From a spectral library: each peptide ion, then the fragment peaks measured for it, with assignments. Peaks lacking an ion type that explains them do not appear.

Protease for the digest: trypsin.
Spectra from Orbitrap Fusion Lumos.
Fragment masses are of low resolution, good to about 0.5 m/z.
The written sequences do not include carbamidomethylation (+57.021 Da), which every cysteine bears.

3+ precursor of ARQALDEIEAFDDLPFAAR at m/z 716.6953
157.11:31 [y1-H2O]
281.34:11 [y5^2+]
300.17:11 [y3-NH3]
449.12:20 [b8^2+]
513.93:19 [b9^2+]
540.42:18 [b5 or b10-H2O^2+]
549.29:11 [b10^2+]
561.34:97 [y5]
655.37:25 [b6]
674.42:43 [y6]
756.52:10 [a7]
784.44:100 [b7]
789.45:37 [y7]
897.47:42 [b8]
904.47:72 [y8]
1026.59:72 [b9]
1051.61:61 [y9]
1097.66:61 [b10]
1122.57:45 [y10]
1251.61:30 [y11]
1474.75:28 [b13]
Confidence in the match: 0.99

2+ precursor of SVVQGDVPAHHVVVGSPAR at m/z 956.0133
187.05:5 [b2]
487.28:8 [y5]
586.32:14 [y6 or b6]
613.98:19 [y12^2+ or b12^2+]
663.65:15 [y13^2+ or b13^2+]
685.43:15 [b7 or y7]
784.56:11 [y8]
804.75:9 [y16-H2O^2+]
813.74:6 [y16^2+]
863.23:15 [y17^2+]
921.57:22 [y9]
947.25:18 [precursor-H2O^2+]
990.60:5 [b10]
1058.63:12 [y10]
1127.60:9 [b11]
1129.65:6 [y11]
1226.71:100 [y12]
1325.77:17 [y13 or b13]
1424.83:7 [b14]
1440.88:7 [y14]
1497.84:24 [y15]
1608.88:5 [y16-NH3]
Confidence in the match: 0.99

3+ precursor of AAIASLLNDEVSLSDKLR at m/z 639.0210
157.13:4 [y1-H2O]
256.12:15 [b3]
327.25:5 [b4]
416.34:7 [y3]
509.36:5 [b6-H2O]
581.53:7 [y10^2+]
618.41:15 [y5]
629.61:9 [y11-H2O^2+]
695.11:67 [y12^2+]
731.51:12 [y6]
751.66:29 [y13^2+]
786.16:14 [y14-H2O^2+]
795.17:95 [y14^2+]
818.53:53 [y7]
821.70:25 [y15-H2O^2+]
830.69:100 [y15^2+]
887.22:22 [y16^2+]
917.56:29 [y8]
1046.64:23 [y9]
1143.65:4 [y10-H2O]
1161.67:30 [y10]
1258.66:8 [y11-NH3]
1275.68:55 [y11]
1388.76:17 [y12]
Confidence in the match: 0.99

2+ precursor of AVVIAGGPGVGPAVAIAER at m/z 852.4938
171.18:7 [b2]
175.20:3 [y1]
270.15:23 [b3]
355.19:11 [a4]
375.23:6 [y3]
383.26:10 [b4]
426.33:4 [a5]
442.23:3 [y9^2+]
559.32:12 [y5]
568.62:11 [y12^2+ or b7]
704.49:4 [b9-H2O]
821.39:3 [b10]
826.53:18 [y8]
883.53:76 [y9]
982.65:8 [y10]
1039.62:9 [y11]
1119.64:3 [y12-NH3]
1136.66:87 [y12]
1193.77:30 [y13]
1233.68:5 [y14-NH3]
1250.73:100 [y14]
1321.77:68 [y15]
1434.85:15 [y16]
Confidence in the match: 0.99